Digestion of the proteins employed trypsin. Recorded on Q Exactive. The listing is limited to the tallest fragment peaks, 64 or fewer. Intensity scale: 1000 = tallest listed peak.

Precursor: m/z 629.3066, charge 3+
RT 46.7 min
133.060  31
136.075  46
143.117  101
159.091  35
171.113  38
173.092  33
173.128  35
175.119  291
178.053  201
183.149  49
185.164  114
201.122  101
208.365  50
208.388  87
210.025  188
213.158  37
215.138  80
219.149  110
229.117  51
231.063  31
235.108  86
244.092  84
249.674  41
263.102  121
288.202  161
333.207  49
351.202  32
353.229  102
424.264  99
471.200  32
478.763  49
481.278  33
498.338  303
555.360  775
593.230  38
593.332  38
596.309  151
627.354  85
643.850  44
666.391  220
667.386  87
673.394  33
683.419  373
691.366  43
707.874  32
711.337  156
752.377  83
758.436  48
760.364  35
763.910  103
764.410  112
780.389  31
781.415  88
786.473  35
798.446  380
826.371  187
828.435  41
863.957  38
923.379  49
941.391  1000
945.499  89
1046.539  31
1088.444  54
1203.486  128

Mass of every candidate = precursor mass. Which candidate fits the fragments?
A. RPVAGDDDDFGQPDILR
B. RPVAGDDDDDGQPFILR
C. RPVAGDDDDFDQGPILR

C, sequence RPVAGDDDDFDQGPILR. Matching the b and y ions to the spectrum gives 12 for A, 10 for B and 17 for C.

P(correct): 99%
Peak labels:
143.12	VA-CO internal
171.11	VA internal
175.12	y1
235.11	DF-CO internal
244.09	DQ internal
249.67	y4^2
263.10	DF internal
288.20	y2
353.23	b3
424.26	b4
471.20	b9^2
498.34	y4
555.36	y5
596.31	b6
666.39	y6-NH3
683.42	y6
711.34	b7
781.42	y7-NH3
798.45	y7
826.37	b8
923.38	b9-H2O
941.39	b9
945.50	y8
1088.44	b10
1203.49	b11